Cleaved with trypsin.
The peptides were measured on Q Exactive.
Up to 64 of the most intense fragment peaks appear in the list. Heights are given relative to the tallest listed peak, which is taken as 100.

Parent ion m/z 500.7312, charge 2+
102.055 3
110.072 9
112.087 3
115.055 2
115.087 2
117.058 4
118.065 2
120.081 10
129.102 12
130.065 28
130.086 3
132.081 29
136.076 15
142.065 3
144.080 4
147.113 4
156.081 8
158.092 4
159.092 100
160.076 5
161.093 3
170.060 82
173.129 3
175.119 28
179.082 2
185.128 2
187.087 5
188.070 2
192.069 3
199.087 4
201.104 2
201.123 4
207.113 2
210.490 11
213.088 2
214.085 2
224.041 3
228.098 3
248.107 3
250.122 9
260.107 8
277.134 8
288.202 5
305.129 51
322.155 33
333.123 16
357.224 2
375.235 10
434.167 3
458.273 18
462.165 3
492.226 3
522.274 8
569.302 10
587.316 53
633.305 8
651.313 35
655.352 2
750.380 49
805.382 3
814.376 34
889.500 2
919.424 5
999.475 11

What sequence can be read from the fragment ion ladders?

The neutral mass calculated from the precursor m/z 500.7312 and charge 2+ is 999.448 Da.

y series, read from the C-terminus, beginning at water plus a proton (19.018):
y1 175.119: +156.101 = R
y2 288.202: +113.083 = L/I
y3 375.235: +87.033 = S
y4 522.274: +147.039 = M(+15.99)
y5 651.313: +129.039 = E
y6 814.376: +163.063 = Y
Subtracting the last y ion from MH+: 186.08 = W

WYEM(ox)SIR is the matched peptide, and its calculated mass is 999.448 Da. The ladders do not distinguish L from I.

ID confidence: very high, 99%
Peak assignments:
E immonium	102.06
R-NH3 immonium	112.09
Y immonium	136.08
y1-NH3	158.09
W immonium	159.09
y1	175.12
y2	288.20
a2	322.16
y3-H2O	357.22
y3	375.24
y4-CH4SO	458.27
y4	522.27
y5-CH4SO	587.32
y5-H2O	633.31
y5	651.31
y6-CH4SO	750.38
y6	814.38